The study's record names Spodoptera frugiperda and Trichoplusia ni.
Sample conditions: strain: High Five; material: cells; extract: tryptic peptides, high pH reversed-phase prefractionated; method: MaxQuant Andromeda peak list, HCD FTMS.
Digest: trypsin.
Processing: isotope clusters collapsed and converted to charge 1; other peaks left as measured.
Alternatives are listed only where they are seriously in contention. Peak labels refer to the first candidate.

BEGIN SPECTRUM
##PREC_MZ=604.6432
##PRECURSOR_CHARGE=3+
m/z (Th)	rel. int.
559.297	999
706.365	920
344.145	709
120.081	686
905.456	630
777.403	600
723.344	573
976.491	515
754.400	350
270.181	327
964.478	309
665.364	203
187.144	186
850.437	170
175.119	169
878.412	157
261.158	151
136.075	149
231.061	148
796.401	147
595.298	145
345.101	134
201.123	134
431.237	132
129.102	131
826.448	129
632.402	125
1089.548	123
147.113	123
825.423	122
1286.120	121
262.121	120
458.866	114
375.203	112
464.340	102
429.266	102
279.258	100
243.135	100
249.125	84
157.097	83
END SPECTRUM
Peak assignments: 175.119: y1, 431.237: y4, 559.297: y6, 706.365: y7, 777.403: y8, 905.456: y10, 976.491: y11, 723.344: b6, 964.478: b9, 1089.548: b11-NH3, 120.081: imm(F)
Match: EHTLNQLAGAAFGAAGQR
Confidence: very strong
Molecular formula: C77H122N26O25
Monoisotopic mass: 1810.9074 Da
Backbone bonds with an ion: 9 of 17
Stretches of unproven order: E1-Q6, G13-A14, A15-Q17